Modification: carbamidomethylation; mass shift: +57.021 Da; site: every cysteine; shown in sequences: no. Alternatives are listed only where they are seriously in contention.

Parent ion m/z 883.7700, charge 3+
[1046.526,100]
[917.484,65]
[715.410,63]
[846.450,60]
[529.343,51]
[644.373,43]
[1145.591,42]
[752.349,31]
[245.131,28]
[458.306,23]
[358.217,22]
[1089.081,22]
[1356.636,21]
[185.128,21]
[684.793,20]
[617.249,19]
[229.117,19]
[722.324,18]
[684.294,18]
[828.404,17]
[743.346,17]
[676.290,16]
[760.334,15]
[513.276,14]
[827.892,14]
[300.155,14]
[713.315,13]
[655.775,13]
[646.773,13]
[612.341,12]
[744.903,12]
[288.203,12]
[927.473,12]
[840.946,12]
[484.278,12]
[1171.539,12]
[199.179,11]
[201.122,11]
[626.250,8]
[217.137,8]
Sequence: LALADAGDTVEDANFVEAMADAGILR at M+1, probable
Modifications: none; Calculated mass: 2647.2799 Da; Explained intensity: 64%; From protein: Leucine--tRNA ligase, cytoplasmic (LARS1, Q9P2J5); Species: Homo sapiens; Measured neutral mass: 2648.288 Da (M+1 peak); Residues whose order the peaks leave open: L1-A2, L3-D5, A6-G7, D8-T9, E11-D12, A13-N14, G23-I24, L25-R26
Ions assigned:
m/z 1046.526: y10
m/z 917.484: y9
m/z 715.410: y7
m/z 846.450: y8
m/z 529.343: y5
m/z 644.373: y6
m/z 1145.591: y11
m/z 458.306: y4
m/z 1356.636: b14
m/z 185.128: b2
m/z 229.117: internal VE
m/z 828.404: b9
m/z 300.155: internal LAD
m/z 612.341: b7
m/z 288.203: y2
m/z 927.473: b10
m/z 484.278: b5
m/z 1171.539: b12
m/z 201.122: internal TV

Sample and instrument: The sample material stems from Homo sapiens. The sample: material: cultured cells; medium: RPMI 1640 with 10% fetal calf serum. Cleaved with trypsin. MS/MS fragmentation: HCD.